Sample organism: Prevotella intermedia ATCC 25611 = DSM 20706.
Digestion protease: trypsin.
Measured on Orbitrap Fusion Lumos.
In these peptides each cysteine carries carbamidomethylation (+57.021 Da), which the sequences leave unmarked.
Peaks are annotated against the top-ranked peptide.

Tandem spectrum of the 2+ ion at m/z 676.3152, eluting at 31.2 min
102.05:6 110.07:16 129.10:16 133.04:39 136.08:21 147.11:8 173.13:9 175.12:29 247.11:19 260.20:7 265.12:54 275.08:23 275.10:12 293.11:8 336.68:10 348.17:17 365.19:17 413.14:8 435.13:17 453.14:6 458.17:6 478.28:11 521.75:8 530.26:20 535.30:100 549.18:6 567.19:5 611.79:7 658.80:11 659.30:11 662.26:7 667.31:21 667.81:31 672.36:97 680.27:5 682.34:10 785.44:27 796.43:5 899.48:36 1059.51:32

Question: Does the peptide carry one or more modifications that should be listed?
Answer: Yes, it carries oxidation to kynurenine on W9.

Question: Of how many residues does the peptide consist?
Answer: 10 residues in total.

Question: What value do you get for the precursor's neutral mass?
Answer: Multiplying (m/z − 1.00728) by 2 gives a neutral mass of 1350.616 Da.

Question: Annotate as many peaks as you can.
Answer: y4 535.30 | y5 672.36 | a2 265.12 | immonium C(cam) 133.04 | y7 899.48 | y8 1059.51 | prec-H2O 2+ M+1 667.81 | y1 175.12 | y6 785.44 | int. CN 275.08 | prec-H2O 2+ 667.31 | immonium Y 136.08 | y8 2+ 530.26 | b3-H2O 435.13 | y2 365.19 | y2-NH3 348.17 | immonium H 110.07 | b2-H2O 275.10 | y3 478.28 | y5 2+ 336.68 | y8-NH3 2+ 521.75 | b2 293.11 | b5-H2O 662.26 | y9 2+ 611.79 | b4-H2O 549.18 | b3 453.14 | a1 102.05 | b5 680.27 | b4 567.19

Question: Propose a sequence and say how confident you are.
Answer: EYCNLHGLW[+3.9949]R
Match probability: 0.90

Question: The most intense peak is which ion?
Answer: Identity of m/z 535.30: y4 - the last 4 residues (GLWR), charge 1+.

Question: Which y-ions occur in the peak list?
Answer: y1, y2, y3, y4, y5, y6, y7, y8 and y9.